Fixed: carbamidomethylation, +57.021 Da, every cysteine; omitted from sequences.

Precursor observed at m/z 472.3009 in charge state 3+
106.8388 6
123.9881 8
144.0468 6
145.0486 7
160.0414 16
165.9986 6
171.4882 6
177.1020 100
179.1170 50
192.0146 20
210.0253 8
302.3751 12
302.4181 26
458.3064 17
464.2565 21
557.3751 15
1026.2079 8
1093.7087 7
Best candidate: AAHLAPALLVLLGR
ID confidence: about even, 60%
Competing matches: anything else [about even, 40%]
Interpreted peaks:
| m/z | ion |
|---|---|
| 458.31 | y4 |
| 557.38 | y5 |
| 464.26 | b5 |

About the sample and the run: Protease used: trypsin. The instrument in this experiment was Orbitrap Fusion. The software merged each recognised isotope cluster into one peak at charge 1.